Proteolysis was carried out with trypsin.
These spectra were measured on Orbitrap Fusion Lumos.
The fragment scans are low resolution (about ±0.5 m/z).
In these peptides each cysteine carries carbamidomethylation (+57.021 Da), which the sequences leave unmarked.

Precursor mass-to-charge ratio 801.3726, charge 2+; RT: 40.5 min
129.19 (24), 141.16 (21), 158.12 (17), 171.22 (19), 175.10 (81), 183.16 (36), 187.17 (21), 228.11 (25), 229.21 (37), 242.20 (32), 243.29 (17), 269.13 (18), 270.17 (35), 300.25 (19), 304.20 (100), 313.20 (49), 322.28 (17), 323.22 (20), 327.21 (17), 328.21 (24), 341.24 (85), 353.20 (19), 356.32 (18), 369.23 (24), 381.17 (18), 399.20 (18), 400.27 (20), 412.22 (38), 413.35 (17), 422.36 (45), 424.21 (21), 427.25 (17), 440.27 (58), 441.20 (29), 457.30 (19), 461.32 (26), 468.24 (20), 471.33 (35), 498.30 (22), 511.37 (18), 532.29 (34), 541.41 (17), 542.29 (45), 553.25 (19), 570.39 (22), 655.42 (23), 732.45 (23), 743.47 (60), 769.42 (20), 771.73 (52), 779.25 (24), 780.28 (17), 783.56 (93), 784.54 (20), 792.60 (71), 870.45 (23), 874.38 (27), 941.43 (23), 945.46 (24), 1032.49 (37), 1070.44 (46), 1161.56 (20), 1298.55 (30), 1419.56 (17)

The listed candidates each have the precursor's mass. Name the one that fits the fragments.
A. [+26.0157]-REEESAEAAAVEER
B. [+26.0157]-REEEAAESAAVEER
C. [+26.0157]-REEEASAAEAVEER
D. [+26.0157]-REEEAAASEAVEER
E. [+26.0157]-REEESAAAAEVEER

E, namely [+26.0157]-REEESAAAAEVEER. b and y ions with a match: 13 for A, 12 for B, 15 for C, 14 for D and 18 for E.

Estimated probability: 85%
Ion assignments: y1-NH3 158.12, y1 175.10, b1 183.16, y2 304.20, b7^2+ 400.27, b3-NH3 424.21, b3 441.20, b9^2+ 471.33, y4 532.29, a4 542.29, b4-NH3 553.25, b4 570.39, y6 732.45, precursor-H2O^2+ 792.60, b8 870.45, y8 874.38, b9 941.43, y9 945.46, y10 1032.49, b10 1070.44, y11 1161.56, b12 1298.55, y13 1419.56